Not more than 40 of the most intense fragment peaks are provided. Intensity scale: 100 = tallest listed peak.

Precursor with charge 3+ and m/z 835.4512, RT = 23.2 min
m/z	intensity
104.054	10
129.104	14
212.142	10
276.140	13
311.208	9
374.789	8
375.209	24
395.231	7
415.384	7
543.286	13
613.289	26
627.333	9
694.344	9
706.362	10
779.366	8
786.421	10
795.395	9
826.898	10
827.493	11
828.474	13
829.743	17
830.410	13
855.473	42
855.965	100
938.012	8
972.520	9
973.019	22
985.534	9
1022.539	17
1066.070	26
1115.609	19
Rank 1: M(+15.99)KVSVAYPPLSSDKGTPLLSQNR (60%)
Precursor neutral mass: 2503.332 Da
Peak annotations: y16^2 855.47; b3 375.21; b2 276.14; b10-17^2 543.29; y7 827.49; b2-64 212.14; imm(M) 104.05; b3-64 311.21; y18^2 972.52; y9 985.53; internal PPLS 395.23

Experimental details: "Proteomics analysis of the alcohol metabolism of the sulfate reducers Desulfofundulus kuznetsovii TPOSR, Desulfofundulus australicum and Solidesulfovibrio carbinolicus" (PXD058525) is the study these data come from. Sample details: material: cells; genotype: wild type; treatment: electron donor: ethanol; dose: 20 mM; medium: sulfate basal medium with cobalt and vitamin B12; time: mid-exponential phase. The digestion used trypsin. Instrument used: Orbitrap Exploris 480. Fragmentation used: HCD.